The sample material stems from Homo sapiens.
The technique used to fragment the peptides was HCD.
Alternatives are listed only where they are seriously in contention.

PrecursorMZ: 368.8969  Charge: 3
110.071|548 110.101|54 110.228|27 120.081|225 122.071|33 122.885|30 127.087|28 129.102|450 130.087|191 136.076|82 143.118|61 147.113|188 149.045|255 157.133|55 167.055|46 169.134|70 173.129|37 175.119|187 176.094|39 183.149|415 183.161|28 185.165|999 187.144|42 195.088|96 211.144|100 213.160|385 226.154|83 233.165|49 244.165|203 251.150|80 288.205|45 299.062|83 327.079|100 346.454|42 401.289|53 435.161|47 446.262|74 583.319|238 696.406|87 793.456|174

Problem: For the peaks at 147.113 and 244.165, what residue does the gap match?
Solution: With a residue mass of 97.053, proline (P) matches the gap of 97.052.

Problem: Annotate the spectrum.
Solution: y1 (147.113), y2 (244.165), y4 (446.262), y5 (583.319), y6 (696.406), y7 (793.456), b2 (213.160), y1-18 (129.102), y1-17 (130.087), y2-18 (226.154), a2 (185.165), int. PL-28 (183.149), int. PL (211.144), int. LH (251.150), imm. H (110.071)

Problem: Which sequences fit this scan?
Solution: VLVPLHTTPK, 99%